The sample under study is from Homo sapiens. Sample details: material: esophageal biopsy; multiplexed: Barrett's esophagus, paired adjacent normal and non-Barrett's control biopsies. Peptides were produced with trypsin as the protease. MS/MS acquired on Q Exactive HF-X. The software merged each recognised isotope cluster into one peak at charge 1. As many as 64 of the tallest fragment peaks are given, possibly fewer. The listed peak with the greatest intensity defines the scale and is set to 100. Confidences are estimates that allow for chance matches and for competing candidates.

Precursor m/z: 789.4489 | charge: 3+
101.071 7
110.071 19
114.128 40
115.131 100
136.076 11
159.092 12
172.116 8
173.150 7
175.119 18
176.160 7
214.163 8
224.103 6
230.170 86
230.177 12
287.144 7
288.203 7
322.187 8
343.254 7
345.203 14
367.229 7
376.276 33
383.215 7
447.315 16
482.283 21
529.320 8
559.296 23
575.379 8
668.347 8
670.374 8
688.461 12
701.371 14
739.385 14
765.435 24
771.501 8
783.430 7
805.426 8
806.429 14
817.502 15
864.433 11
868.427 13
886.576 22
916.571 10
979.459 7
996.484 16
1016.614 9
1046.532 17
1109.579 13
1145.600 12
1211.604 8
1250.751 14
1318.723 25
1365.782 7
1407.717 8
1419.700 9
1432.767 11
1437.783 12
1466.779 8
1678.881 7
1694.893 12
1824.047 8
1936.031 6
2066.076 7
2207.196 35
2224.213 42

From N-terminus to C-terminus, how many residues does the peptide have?
A total of 15 residues.

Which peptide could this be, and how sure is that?
(tmt)-DVDAAFMNK(tmt)VELQAK(tmt) (0.99)

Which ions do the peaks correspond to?
imm. Q = 101.071 | whole tag = 230.170 | b1 = 345.203 | y1 = 376.276 | y2 = 447.315 | b3 = 559.296 | y3 = 575.379 | y4 = 688.461 | b5 = 701.371 | y5 = 817.502 | y6 = 916.571 | b9-H2O = 1432.767 | b11 = 1678.881

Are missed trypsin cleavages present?
Cleavage did not occur after K9; the total is 1.

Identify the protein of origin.
Keratin, type II cytoskeletal 2 oral (KRT76, Q01546), residues 293 to 307.